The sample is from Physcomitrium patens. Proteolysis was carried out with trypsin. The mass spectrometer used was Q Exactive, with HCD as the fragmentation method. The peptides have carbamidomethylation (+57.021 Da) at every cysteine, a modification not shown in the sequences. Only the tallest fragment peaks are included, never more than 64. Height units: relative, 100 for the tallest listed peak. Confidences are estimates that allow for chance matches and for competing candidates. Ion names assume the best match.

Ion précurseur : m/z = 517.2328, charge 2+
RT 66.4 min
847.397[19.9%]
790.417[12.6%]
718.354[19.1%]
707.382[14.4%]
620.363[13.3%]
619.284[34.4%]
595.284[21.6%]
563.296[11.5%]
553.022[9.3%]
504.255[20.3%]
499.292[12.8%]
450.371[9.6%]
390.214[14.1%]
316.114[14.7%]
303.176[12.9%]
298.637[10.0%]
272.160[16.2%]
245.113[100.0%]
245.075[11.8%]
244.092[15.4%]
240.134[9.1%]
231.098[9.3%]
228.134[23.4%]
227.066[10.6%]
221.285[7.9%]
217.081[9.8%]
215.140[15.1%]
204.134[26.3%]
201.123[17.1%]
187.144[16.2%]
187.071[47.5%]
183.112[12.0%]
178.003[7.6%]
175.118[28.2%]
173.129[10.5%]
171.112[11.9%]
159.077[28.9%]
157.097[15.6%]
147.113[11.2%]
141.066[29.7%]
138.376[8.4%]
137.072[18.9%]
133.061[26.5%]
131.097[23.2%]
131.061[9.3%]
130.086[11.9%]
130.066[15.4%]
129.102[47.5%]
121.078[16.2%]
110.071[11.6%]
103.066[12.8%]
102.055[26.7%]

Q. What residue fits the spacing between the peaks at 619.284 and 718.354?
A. The two peaks differ by 99.070; this matches valine (V), residue mass 99.068.

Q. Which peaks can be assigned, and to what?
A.
102.055  imm E
129.102  y1-H2O
130.086  y1-NH3
147.113  y1
159.077  a2
187.071  b2
204.134  y2
316.114  b3
390.214  y3
504.255  y4
619.284  y5
718.354  y6
847.397  y7

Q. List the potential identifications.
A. ADEVDNWGK (very high)

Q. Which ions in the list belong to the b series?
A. b2 and b3.

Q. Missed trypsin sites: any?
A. None were missed.

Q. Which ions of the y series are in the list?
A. y1, y2, y3, y4, y5, y6 and y7.